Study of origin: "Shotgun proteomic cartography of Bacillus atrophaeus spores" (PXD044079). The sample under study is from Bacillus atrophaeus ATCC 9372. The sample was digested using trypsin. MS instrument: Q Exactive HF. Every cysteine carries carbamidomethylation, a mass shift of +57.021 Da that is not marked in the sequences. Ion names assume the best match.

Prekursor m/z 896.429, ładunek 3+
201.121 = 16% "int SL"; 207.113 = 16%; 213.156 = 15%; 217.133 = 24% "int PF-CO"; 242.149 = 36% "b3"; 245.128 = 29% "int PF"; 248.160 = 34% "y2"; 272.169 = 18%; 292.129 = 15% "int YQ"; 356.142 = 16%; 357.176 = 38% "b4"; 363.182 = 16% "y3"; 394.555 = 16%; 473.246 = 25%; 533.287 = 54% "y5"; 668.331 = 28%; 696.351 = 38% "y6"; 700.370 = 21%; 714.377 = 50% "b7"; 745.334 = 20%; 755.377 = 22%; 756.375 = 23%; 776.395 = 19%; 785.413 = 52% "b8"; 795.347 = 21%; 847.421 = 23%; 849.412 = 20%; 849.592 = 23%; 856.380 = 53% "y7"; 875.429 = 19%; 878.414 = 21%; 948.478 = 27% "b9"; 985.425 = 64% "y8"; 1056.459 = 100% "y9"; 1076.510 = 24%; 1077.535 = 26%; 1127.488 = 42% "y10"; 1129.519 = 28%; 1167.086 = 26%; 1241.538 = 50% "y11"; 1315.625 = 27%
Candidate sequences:
1) AGLDPFLAYQLGSLNAAECYGLDTK	good, 90%
Chemical formula: C120H183N29O39S
Explained intensity: 60%
Backbone bonds with an ion: 14 of 24
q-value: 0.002
Protein's organism: Bacillus atrophaeus
Observed mass: 2686.265 Da
Order taken from the database: A1-L3, P5-L7, Q10-L14, G21-L22, T24-K25